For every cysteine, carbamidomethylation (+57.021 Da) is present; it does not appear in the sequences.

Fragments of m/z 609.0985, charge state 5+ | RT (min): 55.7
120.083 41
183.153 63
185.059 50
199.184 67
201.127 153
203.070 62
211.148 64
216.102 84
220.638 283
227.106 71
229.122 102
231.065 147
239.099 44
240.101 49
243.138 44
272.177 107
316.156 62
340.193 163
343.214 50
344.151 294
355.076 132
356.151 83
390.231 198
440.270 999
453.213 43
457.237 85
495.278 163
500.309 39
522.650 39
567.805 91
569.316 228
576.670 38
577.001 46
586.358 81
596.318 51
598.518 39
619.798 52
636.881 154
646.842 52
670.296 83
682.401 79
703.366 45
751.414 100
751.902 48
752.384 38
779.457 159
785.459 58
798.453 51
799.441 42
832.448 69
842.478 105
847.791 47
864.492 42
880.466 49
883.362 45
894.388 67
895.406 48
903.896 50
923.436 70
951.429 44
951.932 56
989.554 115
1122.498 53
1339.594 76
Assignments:
m/z 272.177: y(2)
m/z 343.214: y(3)
m/z 440.270: y(4)
m/z 220.638: y(4) 2+
m/z 569.316: y(5)
m/z 682.401: y(6)
m/z 779.457: y(7)
m/z 390.231: y(7) 2+
m/z 567.805: y(10) 2+
m/z 596.318: y(11) 2+
m/z 646.842: y(12) 2+
m/z 229.122: b(2)
m/z 201.127: a(2)
m/z 340.193: internal EPL
m/z 356.151: internal PEE
First choice: DLLGLLHCEECPPSQTGPEEPLEPAPR, 60%

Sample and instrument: Sample source (organism): Homo sapiens. Fragmentation technique: HCD.